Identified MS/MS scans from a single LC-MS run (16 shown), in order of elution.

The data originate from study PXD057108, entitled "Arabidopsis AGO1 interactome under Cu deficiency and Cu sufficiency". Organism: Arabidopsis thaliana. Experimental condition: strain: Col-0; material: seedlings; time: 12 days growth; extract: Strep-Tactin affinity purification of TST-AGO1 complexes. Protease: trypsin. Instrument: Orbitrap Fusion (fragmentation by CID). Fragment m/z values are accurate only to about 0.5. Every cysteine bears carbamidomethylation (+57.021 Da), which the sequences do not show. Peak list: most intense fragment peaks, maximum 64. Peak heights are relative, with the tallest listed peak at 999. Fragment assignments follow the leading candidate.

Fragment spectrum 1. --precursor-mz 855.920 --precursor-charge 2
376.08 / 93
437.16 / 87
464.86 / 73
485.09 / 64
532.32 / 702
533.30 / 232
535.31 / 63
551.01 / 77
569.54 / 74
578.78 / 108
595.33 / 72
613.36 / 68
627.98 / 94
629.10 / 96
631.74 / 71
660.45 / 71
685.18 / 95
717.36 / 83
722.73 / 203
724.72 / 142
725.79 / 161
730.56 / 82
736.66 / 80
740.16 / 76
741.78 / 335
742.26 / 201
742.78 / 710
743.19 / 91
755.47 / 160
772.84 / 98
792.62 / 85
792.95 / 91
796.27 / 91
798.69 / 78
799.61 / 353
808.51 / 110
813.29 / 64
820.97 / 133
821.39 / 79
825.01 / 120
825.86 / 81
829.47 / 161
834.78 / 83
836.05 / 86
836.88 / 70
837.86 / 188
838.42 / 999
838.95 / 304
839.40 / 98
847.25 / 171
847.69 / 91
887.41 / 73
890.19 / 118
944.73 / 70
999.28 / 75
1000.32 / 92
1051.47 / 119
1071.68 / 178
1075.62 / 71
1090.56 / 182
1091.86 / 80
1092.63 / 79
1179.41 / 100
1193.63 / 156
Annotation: y(4) 532.32, y(5) +K 660.45, y(9) 1090.56, b(10) 1051.47, b(11) +K 1179.41, p-H2O++ 847.25, y(4) isotope 533.30
Proposed sequence: TTSETTSQSQKPPYR (prob. 0.90)
Mods: none
Measured neutral mass: 1709.825 Da
Order not fixed by the main ion series: T1-T6, S7-Q10, P12-R15

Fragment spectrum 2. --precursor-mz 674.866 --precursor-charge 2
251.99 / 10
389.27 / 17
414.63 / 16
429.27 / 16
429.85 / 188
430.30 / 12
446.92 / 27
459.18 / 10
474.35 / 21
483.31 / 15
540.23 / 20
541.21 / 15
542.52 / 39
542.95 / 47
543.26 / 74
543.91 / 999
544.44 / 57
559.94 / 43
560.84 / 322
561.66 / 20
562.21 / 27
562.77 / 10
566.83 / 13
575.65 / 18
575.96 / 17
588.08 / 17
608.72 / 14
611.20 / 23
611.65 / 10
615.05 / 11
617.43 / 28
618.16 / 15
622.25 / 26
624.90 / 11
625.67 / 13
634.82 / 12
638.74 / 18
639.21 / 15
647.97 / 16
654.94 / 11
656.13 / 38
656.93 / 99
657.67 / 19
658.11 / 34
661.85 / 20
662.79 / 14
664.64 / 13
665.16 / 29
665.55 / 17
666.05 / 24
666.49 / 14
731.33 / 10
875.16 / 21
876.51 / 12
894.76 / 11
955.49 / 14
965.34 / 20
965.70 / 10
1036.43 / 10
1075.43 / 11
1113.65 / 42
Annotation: y(8) 965.34, b(8) 875.16
Proposed sequence: KLAAAYQEAQQK (prob. 0.90)
Mods: none
Measured neutral mass: 1347.717 Da
Order not fixed by the main ion series: K1-A4, A5-E8, A9-K12

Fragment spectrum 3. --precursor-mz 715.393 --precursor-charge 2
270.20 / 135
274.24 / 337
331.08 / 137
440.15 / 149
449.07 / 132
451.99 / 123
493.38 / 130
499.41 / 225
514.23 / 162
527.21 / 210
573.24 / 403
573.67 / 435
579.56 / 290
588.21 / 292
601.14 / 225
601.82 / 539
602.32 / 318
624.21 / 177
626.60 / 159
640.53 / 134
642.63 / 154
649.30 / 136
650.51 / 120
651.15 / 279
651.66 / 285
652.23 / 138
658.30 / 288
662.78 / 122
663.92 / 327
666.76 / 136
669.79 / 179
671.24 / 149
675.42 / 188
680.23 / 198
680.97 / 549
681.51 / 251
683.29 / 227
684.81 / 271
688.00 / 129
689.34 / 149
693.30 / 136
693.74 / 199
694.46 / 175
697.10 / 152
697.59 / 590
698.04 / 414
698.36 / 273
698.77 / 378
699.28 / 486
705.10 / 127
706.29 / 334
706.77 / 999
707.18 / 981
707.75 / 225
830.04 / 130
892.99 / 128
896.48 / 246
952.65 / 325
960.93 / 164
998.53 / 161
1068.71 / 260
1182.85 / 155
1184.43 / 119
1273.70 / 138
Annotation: y(12) 1273.70, b(2) +RI 270.20, b(4) +EQ 527.21, b(5) +L 640.53, b(8) +ANA 896.48, b(10) +TA 1068.71, b(6)-H2O 693.30, b(6)-NH3 694.46, a(4) or b(9)++ 499.41, p-H2O++ 706.77
Proposed sequence: RIEQLANATANTK (prob. 0.98)
Mods: none
Measured neutral mass: 1428.771 Da
Order not fixed by the main ion series: E3-Q4, A6-A8, T9-A10, N11-K13

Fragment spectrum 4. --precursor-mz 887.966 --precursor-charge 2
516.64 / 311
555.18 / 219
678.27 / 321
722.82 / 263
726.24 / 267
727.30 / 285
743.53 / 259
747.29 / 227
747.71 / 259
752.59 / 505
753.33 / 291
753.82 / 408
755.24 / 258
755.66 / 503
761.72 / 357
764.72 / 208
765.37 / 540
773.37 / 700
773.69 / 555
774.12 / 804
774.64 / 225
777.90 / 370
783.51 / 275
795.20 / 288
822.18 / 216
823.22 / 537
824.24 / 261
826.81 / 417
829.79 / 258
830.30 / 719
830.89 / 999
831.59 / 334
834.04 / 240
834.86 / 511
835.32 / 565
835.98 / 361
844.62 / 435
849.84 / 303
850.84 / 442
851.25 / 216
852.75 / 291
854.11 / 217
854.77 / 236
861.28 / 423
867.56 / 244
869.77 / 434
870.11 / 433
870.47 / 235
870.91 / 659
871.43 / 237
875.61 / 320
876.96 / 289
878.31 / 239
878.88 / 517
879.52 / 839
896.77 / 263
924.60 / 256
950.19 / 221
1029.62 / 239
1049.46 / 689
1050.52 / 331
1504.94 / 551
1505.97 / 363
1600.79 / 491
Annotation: y(10) 1049.46, y(15) 1504.94, y(15)++ 753.33, y(16)++ +R 830.89, b(7) 726.24, b(8) +P 823.22, b(15)++ 743.53, b(16) +D 1600.79, y(5)-NH3 555.18, p-H2O++ 878.88, b(8) isotope 824.24, y(10) isotope 1050.52, y(15) isotope 1505.97
Proposed sequence: NRPAASEPVAPLPANDR (prob. 0.90)
Mods: none
Measured neutral mass: 1773.917 Da
Order not fixed by the main ion series: P3-E7, V9-N15

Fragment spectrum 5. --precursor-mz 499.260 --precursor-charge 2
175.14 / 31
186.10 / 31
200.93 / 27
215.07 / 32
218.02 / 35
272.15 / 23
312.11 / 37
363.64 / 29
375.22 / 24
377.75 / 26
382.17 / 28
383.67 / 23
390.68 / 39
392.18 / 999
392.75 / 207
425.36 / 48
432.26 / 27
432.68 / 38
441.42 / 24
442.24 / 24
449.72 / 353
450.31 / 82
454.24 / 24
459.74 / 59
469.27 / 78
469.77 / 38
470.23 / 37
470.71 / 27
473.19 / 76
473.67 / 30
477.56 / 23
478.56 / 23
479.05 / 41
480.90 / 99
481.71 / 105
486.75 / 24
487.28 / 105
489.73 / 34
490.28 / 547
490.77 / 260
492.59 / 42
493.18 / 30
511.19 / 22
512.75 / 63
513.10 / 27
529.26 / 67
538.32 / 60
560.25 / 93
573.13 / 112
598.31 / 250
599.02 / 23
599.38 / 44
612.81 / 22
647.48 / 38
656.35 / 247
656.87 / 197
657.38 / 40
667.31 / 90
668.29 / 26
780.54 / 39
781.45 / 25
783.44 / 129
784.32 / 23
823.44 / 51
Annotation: y(1) +R 175.14, y(3) +FF 469.27, y(4) +E 598.31, y(6) +GK 783.44, y(6)++ 392.18, y(7)++ +D 449.72, b(2) +VD 215.07, b(3) +G 272.15, b(5) +KE 529.26, b(7) +FF 823.44, b(4)-H2O 382.17, b(5)-H2O 511.19, p-H2O++ 490.28, y(6) isotope 784.32
Proposed sequence: VDGKEFFR (prob. 0.99)
Mods: none
Measured neutral mass: 996.505 Da
Order not fixed by the main ion series: none

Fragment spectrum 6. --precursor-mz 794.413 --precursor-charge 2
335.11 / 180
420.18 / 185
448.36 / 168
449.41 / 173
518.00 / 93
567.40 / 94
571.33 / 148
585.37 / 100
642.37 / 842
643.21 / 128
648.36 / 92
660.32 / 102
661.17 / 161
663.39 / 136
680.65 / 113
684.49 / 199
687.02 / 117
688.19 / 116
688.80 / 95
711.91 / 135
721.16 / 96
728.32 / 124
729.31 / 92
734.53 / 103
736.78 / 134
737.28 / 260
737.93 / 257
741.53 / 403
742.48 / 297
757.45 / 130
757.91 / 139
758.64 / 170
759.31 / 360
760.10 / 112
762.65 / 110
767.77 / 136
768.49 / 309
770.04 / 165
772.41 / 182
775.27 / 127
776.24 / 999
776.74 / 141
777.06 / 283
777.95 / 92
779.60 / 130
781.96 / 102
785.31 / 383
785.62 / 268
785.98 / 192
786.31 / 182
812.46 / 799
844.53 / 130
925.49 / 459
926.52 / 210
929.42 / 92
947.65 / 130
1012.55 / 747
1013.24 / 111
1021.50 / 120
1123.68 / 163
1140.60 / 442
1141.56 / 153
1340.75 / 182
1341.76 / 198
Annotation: y(5) 585.37, y(6) +G 642.37, y(7) +V 741.53, y(8) +A 812.46, y(9) +L 925.49, y(10) +S 1012.55, y(11) +Q 1140.60, y(13)++ +NI 684.49, b(3) +GYN 335.11, b(6) +IQS 663.39, b(13) 1340.75, b(9)-NH3 929.42, a(4) 420.18, y(4) or b(4) 448.36, p-H2O++ 785.31, y(6) isotope 643.21, y(9) isotope 926.52, y(11) isotope 1141.56
Proposed sequence: GYNIQSLAVGHAETK (prob. 0.99)
Mods: none
Measured neutral mass: 1586.811 Da
Order not fixed by the main ion series: G1-Y2, H11-E13, T14-K15

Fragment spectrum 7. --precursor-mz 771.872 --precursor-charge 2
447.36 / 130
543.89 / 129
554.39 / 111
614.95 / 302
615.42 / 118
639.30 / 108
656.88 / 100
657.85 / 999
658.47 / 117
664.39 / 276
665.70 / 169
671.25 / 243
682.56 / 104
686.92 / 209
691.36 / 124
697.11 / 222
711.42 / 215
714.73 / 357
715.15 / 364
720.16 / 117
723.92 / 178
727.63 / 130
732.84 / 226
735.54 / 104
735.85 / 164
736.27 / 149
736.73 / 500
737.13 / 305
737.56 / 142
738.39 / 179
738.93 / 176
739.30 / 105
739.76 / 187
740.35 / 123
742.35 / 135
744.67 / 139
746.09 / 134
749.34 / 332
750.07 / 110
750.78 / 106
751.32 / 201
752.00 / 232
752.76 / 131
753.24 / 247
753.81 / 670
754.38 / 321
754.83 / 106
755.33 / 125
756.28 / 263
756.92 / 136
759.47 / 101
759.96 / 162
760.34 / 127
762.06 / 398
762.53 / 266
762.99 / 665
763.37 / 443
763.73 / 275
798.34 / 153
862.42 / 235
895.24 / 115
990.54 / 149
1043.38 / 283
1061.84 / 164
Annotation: y(6) 711.42, y(7) +S 798.34, y(9) +MN 1043.38, y(12)++ +SEL 686.92, p-H2O++ 762.99
Proposed sequence: GLSELMNSGNDIHR (prob. 0.90)
Mods: none
Measured neutral mass: 1541.729 Da
Order not fixed by the main ion series: G1-L2, S3-L5, M6-N7, G9-R14

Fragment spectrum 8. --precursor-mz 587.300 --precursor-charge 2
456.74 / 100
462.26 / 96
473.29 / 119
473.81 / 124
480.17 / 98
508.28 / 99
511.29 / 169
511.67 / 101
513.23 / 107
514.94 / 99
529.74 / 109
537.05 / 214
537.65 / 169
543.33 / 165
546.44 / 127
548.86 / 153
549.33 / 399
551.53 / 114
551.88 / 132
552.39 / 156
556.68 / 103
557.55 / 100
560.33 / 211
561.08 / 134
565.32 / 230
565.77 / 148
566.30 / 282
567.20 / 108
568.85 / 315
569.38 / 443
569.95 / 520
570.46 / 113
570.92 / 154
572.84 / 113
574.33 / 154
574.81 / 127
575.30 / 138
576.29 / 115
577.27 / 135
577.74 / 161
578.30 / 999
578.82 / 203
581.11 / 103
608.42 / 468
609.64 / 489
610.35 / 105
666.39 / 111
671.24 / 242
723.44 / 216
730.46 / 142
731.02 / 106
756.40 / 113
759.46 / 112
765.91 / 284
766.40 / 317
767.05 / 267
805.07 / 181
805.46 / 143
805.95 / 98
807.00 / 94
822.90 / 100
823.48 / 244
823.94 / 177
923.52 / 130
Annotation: y(5) 560.33, y(6) +Y 723.44, y(8) +SI 923.52, b(6) 671.24, p-H2O++ 578.30
Proposed sequence: SYSIYGQLSR (prob. 0.90)
Mods: none
Measured neutral mass: 1172.585 Da
Order not fixed by the main ion series: S1-Y2, S3-I4, Q7-R10

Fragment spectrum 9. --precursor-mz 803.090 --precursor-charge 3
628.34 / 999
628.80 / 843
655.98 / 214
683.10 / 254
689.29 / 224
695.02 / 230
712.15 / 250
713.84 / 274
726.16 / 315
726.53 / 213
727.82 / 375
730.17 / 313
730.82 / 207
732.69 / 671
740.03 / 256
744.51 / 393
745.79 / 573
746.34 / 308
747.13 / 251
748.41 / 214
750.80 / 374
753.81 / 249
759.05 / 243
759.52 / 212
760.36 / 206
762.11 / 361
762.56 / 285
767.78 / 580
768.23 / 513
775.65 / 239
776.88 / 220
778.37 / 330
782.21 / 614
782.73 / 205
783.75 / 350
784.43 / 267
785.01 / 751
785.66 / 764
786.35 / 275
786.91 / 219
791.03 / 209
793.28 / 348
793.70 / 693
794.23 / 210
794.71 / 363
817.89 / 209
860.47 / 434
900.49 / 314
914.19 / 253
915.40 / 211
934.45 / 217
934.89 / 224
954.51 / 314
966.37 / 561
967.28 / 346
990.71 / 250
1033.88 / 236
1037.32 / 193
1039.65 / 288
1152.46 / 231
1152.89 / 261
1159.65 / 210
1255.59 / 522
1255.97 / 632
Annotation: y(10) 1255.59, y(10)++ 628.34, y(16)++ 934.45, y(17)++ +L 990.71, y(18)++ +S 1033.88, y(19)+++ +Q 732.69, b(7) 784.43, b(10) +SPA 1039.65, b(13)++ +IPD 683.10
Proposed sequence: VLQSLKDSPAIPDDEKYSFVR (prob. 0.90)
Mods: none
Measured neutral mass: 2406.248 Da
Order not fixed by the main ion series: V1-L2, K6-D7, S8-A10, P12-D13, D14-R21

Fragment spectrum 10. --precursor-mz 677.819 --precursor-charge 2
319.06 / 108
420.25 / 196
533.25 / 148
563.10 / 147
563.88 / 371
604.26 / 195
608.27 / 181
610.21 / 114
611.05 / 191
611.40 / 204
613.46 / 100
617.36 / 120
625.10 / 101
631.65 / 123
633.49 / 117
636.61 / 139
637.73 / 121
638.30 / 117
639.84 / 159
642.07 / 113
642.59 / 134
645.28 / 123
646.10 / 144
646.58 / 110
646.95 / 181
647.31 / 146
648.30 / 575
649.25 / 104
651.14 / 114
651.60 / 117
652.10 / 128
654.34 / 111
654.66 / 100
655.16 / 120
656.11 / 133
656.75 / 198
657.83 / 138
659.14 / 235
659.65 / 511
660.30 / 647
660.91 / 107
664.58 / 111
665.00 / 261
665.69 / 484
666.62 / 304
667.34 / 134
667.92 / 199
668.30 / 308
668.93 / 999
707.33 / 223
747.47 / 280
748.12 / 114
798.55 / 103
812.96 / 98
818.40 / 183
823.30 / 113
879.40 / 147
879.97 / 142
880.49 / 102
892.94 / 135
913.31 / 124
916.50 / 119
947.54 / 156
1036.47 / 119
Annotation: y(3) +GSR 319.06, y(4) +T 420.25, y(5) +I 533.25, y(6) +D 648.30, y(7) +V 747.47, y(8) +A 818.40, y(9) +E 947.54, y(11)++ +ME 604.26, b(5) 608.27, b(6) +V 707.33, b(9) +DIT 1036.47, p-H2O++ 668.93, y(6) isotope 649.25
Proposed sequence: FMEEAVDITGSR (prob. 0.99)
Mods: none
Measured neutral mass: 1353.623 Da
Order not fixed by the main ion series: M2-E3, G10-R12

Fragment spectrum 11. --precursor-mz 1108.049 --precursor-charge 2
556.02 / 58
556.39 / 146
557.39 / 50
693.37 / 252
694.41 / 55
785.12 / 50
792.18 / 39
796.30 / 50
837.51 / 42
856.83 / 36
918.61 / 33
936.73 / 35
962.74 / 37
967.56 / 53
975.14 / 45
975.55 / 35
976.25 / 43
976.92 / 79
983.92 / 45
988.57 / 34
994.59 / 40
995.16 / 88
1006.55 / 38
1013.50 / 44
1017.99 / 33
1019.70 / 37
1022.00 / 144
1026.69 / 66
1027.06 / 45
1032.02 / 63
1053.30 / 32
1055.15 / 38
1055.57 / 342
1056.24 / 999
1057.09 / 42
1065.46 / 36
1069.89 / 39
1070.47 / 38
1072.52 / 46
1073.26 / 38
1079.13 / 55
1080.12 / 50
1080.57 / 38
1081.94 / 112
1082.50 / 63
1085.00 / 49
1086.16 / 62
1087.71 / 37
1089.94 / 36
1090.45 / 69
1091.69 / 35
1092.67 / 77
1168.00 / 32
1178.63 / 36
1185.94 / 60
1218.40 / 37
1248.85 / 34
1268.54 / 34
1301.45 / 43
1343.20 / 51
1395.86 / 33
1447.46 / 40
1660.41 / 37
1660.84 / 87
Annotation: y(5) 556.39, y(6) +H 693.37, y(9) +LTV 1006.55, b(9) 967.56, y(9)-H2O 988.57, y(5) isotope 557.39, y(6) isotope 694.41
Proposed sequence: TFQGAETTMQNLTVHPNIGR (prob. 0.90)
Mods: none
Measured neutral mass: 2214.083 Da
Order not fixed by the main ion series: T1-M9, Q10-N11, L12-V14, P16-R20

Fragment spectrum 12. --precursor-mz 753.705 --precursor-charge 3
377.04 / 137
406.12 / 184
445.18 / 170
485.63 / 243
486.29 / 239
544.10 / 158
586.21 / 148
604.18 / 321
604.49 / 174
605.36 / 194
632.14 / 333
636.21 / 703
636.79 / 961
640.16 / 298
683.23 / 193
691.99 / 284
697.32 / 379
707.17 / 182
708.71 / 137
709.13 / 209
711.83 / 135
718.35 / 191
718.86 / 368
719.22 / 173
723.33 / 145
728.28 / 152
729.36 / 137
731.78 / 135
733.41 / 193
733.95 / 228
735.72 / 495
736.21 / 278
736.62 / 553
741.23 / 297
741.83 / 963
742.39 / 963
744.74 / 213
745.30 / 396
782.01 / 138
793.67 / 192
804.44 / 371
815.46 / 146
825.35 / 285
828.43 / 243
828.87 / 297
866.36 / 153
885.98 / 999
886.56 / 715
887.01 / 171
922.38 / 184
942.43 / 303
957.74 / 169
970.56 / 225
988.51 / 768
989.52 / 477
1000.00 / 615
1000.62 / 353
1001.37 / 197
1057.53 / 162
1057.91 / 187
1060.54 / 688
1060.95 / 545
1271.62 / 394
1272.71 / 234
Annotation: y(4) 406.12, y(8) 825.35, y(14)++ 736.62, y(16)++ +PS 828.87, y(20)++ 1000.62, b(6) 604.18, b(6)-H2O 586.21, y(12)++ or b(13)++ 636.21, b(10)-H2O or y(9)-H2O 970.56, y(9) or b(10) 988.51, y(12) or b(13) 1271.62
Proposed sequence: QMSGTVPSSIPVSYGSFQGTTK (prob. 0.90)
Mods: none
Measured neutral mass: 2258.093 Da
Order not fixed by the main ion series: Q1-M2, S3-V6, P7-S8, S9-Y14, G15-Q18, G19-K22

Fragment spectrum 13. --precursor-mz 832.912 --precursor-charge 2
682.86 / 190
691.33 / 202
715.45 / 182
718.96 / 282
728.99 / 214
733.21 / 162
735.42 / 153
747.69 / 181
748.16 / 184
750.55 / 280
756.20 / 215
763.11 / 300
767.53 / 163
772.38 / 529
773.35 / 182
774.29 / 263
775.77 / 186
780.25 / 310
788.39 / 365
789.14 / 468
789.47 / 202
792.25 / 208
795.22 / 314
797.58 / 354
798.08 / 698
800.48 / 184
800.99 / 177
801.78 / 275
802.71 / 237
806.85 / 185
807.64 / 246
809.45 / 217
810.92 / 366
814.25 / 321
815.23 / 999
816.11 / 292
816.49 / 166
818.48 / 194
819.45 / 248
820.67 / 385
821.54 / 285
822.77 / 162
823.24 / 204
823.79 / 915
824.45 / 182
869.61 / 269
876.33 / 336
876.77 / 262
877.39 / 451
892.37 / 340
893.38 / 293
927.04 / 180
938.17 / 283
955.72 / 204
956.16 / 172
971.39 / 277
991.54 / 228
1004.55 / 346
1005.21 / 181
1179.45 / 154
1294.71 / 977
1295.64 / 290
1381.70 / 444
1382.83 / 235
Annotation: y(8) 971.39, y(11) +PII 1294.71, y(12) +S 1381.70, p-H2O++ 823.79, y(11) isotope 1295.64, y(12) isotope 1382.83
Proposed sequence: SPVSPIIEDSVFSCK (prob. 0.85)
Mods: only the fixed ones
From protein: Calmodulin-interacting protein 111 (CIP111, Q9LET7)
Measured neutral mass: 1663.809 Da
Order not fixed by the main ion series: S1-V3, P5-I7, E8-K15

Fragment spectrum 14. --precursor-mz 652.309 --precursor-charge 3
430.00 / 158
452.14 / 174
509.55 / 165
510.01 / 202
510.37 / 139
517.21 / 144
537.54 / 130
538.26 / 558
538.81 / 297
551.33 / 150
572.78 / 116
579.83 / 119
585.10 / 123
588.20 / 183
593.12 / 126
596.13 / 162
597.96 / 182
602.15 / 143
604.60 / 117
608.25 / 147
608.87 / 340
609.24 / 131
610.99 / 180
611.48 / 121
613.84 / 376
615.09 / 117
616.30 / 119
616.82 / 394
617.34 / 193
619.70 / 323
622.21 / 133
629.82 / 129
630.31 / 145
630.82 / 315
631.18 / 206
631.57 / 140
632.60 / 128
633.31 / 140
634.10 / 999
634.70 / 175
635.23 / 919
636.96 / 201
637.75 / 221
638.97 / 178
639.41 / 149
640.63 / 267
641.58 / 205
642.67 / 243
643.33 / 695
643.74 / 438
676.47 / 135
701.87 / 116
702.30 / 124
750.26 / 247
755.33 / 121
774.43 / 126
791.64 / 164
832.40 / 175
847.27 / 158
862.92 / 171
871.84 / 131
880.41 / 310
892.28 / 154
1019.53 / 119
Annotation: y(6) 750.26, y(9)++ +PVE 538.26, y(10)++ +Y 619.70, y(13)++ +GDV 755.33, y(16)++ +SAG 862.92, b(9) 880.41
Proposed sequence: ETSAGGDVYPVEPFFDPK (prob. 0.90)
Mods: none
Measured neutral mass: 1953.905 Da
Order not fixed by the main ion series: E1-T2, S3-G5, G6-V8, P10-E12, P13-K18

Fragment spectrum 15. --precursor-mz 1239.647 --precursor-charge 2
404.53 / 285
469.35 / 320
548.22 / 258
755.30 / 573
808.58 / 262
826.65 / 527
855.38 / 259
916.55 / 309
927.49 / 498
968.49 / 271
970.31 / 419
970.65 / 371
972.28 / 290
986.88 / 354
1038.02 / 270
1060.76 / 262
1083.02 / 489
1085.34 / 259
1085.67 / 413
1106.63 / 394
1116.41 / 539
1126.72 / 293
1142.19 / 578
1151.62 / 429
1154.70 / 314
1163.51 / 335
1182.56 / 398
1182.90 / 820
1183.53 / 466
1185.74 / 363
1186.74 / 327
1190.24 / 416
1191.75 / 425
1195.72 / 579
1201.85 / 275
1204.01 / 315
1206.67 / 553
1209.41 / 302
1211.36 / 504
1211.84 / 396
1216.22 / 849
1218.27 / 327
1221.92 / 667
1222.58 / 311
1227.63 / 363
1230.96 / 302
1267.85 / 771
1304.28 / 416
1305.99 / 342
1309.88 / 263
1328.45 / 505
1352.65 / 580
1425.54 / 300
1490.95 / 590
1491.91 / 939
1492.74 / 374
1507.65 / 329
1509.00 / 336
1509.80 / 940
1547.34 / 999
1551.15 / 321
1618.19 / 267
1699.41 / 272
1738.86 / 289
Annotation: y(7) 826.65, y(9) +YA 1060.76, y(13) 1509.00, y(19)++ 1085.34, y(21)++ +PI 1190.24, b(8) 855.38, b(9) +D 970.31, y(7)-H2O 808.58, p-H2O++ 1230.96
Proposed sequence: VPIICTGNDFSTLYAPLIRDGR (prob. 0.90)
Mods: only the fixed ones
Measured neutral mass: 2477.279 Da
Order not fixed by the main ion series: P2-I3, I4-N8, F10-L13, Y14-A15, P16-R22

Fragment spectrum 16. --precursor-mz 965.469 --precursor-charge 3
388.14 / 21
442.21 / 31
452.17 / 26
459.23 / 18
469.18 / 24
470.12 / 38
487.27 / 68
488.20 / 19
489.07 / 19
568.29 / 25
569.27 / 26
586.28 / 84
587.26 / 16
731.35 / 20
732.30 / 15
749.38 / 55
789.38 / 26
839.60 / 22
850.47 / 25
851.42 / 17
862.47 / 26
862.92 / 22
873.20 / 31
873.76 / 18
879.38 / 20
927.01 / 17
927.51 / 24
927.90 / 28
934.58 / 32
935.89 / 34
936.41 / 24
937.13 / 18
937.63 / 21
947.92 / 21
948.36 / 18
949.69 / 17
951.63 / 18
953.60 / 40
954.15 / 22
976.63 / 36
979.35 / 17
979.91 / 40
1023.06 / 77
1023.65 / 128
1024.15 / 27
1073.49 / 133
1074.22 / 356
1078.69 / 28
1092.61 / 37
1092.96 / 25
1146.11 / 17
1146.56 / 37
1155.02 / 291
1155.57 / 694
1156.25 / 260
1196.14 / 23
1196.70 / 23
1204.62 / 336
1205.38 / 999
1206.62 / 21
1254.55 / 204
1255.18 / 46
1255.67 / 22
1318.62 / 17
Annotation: y(4) 452.17, y(9) 976.63, y(18)++ 1023.06, y(19)++ +T 1073.49, y(20)++ +Y 1155.02, y(21)++ +V 1204.62, y(22)++ +V 1254.55, b(4) 388.14, b(5) +V 487.27, b(6) +V 586.28, b(7) +Y 749.38, b(8) +T 850.47, b(5)-NH3 470.12, b(6)-H2O 568.29, b(6)-NH3 569.27, b(5) isotope 488.20, b(6) isotope 587.26, b(8) isotope 851.42
Proposed sequence: SGDQVVYTSSFFGDELWPADKLGFTK (prob. 0.90)
Mods: none
Measured neutral mass: 2893.385 Da
Order not fixed by the main ion series: S1-Q4, S9-W17, P18-L22, G23-K26